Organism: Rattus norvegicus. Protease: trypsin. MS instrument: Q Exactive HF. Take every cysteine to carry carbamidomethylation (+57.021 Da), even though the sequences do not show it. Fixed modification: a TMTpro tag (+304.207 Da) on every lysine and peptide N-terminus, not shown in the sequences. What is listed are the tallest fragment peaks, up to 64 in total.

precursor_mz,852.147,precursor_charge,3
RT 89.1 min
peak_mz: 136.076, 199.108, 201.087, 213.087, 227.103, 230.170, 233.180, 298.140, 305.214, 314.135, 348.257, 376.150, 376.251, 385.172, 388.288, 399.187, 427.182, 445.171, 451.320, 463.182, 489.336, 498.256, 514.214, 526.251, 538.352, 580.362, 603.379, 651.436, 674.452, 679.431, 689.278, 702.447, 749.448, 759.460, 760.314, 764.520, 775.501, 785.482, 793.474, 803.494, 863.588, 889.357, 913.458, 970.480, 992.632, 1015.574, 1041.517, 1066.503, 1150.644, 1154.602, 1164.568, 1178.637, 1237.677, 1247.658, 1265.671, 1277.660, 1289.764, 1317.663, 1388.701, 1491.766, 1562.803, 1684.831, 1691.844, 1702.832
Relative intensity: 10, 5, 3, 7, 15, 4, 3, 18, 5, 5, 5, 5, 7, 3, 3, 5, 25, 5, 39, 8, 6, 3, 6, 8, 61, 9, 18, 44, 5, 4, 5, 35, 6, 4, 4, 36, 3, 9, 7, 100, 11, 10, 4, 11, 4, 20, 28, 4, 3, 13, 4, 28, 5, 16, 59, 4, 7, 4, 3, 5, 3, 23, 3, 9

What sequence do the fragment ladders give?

The precursor appears at m/z 852.147 with charge 3+; its neutral mass is 2553.419 Da.

y series from the C-terminal end, starting value H2O + H+ (19.018):
y1 451.320: +432.302 = K(+304.21)
y2 538.352: +87.032 = S
y3 651.436: +113.084 = L/I
y4 764.520: +113.084 = L/I
y5 863.588: +99.068 = V
y6 992.632: +129.044 = E
y ion 1289.764: +297.132 = an unassigned stretch
Gap between the last y ion and the whole peptide (MH+): 1264.66 = an unassigned stretch

Reading from the N-terminal end, the b series starts at a proton (1.007):
b1 376.251: +375.244 = A with the terminal +304.21
b2 489.336: +113.085 = L/I
b3 603.379: +114.043 = N
b4 702.447: +99.068 = V
b5 803.494: +101.047 = T
b7 1015.574: +212.080 = a gap consistent with D + P
b8 1178.637: +163.063 = Y
b9 1265.671: +87.034 = S
b11 1491.766: +226.095 = a gap consistent with E + P
b12 1562.803: +71.037 = A
b13 1691.844: +129.041 = E

So far the sequence reads ALNVT[gap 212.080]YS[gap 226.095]AEVLLSK, with masses in place of the unread parts. L is written for L/I.

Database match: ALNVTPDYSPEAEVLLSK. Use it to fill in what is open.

212.080 Da is PD, whose residues add up to 212.080.
226.095 Da is PE, whose residues add up to 226.095.
The whole peptide comes to 2553.419 Da, against 2553.419 measured.

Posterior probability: 99%
Fragment ions:
136.076,Y immonium
199.108,int. TP
201.087,int. EA
213.087,int. PD
227.103,int. PE
298.140,int. PEA
305.214,tag ion
314.135,int. TPD
348.257,a1+
376.150,int. PDY
376.251,b1+
385.172,int. SPEA
427.182,int. PEAE
451.320,y1+
463.182,int. PDYS
489.336,b2+
526.251,int. PEAEV
538.352,y2+
603.379,b3+
651.436,y3+
674.452,a4+
689.278,int. PDYSPE
702.447,b4+
764.520,y4+
775.501,a5+
785.482,b5-H2O+
803.494,b5+
863.588,y5+
992.632,y6+
1015.574,b7+
1150.644,a8+
1178.637,b8+
1247.658,b9-H2O+
1265.671,b9+
1289.764,y9+
1491.766,b11+
1562.803,b12+
1691.844,b13+
Probable second peptide in the scan: SFSTADGAIYAMEINVEK [z=3] - y2+ 580.362, y3+ 679.431, y4+ 793.474, b6+ 913.458, b7+ 970.480, b8+ 1041.517, b9+ 1154.602, y8+ 1237.677, b10+ 1317.663, b11+ 1388.701